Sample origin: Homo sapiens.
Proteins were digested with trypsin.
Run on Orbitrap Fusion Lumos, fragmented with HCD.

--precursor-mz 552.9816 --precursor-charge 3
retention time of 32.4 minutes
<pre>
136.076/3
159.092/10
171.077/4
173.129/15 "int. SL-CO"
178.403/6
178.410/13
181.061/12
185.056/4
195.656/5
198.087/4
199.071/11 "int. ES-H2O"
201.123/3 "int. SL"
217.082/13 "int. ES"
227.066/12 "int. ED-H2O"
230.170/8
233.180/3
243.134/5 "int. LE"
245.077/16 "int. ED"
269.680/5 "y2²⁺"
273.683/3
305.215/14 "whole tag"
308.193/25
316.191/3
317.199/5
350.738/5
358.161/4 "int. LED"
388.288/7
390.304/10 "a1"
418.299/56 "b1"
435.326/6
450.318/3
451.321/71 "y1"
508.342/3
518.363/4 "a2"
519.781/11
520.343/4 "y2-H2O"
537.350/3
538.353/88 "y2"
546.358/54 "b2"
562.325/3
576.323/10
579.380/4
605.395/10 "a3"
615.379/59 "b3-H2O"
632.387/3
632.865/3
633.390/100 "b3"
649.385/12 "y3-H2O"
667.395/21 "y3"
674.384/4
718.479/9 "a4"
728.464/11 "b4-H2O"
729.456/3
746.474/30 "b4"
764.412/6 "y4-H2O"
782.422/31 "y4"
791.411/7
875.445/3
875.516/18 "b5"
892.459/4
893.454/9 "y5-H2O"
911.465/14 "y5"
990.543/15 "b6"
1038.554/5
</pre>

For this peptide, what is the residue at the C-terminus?
K, that is, lysine.

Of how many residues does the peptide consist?
A total of 9 residues.

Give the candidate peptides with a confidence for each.
1. (tmtpro)-IQSLEDESK(tmtpro)	very strong, 99%

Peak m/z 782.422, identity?
m/z 782.422 corresponds to y4, i.e. the last 4 residues (DESK), charge 1+.

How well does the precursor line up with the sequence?
Since the calculated m/z is 552.9815, the error works out to +0.2 ppm.

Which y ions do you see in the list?
y1, y2, y3, y4 and y5.